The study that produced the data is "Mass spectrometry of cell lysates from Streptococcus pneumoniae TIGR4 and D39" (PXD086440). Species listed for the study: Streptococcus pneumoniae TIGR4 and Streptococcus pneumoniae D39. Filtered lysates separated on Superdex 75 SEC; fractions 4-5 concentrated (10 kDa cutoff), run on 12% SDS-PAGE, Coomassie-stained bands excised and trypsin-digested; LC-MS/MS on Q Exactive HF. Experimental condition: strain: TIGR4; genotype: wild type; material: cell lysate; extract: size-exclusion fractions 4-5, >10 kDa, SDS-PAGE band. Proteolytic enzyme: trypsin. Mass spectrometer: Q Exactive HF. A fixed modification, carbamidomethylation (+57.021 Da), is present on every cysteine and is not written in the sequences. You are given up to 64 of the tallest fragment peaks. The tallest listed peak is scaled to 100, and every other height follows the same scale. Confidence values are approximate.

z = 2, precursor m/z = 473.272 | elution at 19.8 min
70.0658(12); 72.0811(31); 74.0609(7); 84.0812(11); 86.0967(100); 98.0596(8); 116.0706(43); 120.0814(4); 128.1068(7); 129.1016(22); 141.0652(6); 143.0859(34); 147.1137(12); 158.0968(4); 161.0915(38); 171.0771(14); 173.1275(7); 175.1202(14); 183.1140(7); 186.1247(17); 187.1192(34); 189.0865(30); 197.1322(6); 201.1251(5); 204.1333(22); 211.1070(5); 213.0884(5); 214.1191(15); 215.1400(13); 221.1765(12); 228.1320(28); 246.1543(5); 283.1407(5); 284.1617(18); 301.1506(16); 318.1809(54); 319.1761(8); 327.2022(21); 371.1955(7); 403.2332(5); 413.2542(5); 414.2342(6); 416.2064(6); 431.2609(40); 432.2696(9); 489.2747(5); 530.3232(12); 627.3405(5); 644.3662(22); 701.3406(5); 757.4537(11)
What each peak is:
m/z 147.1137: y1+ +K
m/z 204.1333: y2+ +G
m/z 318.1809: y3+ +N
m/z 431.2609: y4+ +I
m/z 530.3232: y5+ +V
m/z 644.3662: y6+ +N
m/z 757.4537: y7+ +L
m/z 189.0865: b2+ +ST
m/z 416.2064: b4+ +LN
m/z 129.1016: y1-H2O+
m/z 186.1247: y2-H2O+
m/z 301.1506: y3-NH3+
m/z 414.2342: y4-NH3+
m/z 627.3405: y6-NH3+
m/z 171.0771: b2-H2O+
m/z 284.1617: b3-H2O+
m/z 161.0915: a2+
m/z 214.1191: internal-NV
m/z 215.1400: internal-TL
m/z 228.1320: internal-LN
m/z 327.2022: internal-LNV
m/z 72.0811: imm(V)
m/z 74.0609: imm(T)
m/z 84.0812: imm(K-NH3)
m/z 86.0967: imm(L/I)
First choice: STLNVINGK, 99%
Calculated monoisotopic mass: 944.5291 Da | Explained intensity: 68% | Backbone bonds with an ion: 7 of 8 | Species: Streptococcus pneumoniae | Order taken from the database: S1-T2